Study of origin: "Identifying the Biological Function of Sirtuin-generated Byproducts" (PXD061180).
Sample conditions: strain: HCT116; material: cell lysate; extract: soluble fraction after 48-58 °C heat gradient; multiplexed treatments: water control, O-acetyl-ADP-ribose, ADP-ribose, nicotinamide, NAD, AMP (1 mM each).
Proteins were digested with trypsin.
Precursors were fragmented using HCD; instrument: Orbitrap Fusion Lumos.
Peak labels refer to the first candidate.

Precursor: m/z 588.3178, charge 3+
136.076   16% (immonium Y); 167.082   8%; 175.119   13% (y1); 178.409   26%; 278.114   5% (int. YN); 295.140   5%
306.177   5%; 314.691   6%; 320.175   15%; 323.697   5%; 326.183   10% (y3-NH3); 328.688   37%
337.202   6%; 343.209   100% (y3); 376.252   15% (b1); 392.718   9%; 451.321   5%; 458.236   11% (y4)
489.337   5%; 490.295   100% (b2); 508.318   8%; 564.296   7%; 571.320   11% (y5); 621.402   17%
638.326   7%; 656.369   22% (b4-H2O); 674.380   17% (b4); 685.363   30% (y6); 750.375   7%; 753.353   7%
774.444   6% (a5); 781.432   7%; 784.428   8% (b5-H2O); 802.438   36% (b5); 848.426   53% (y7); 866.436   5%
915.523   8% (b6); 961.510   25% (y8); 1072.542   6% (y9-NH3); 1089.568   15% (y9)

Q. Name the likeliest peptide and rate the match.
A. (tmtpro)-ANPSQIYNIDPAR
Confidence: very high

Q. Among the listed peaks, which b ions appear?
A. b1, b2, b4, b5 and b6.

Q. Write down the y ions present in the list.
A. y1, y3, y4, y5, y6, y7, y8 and y9.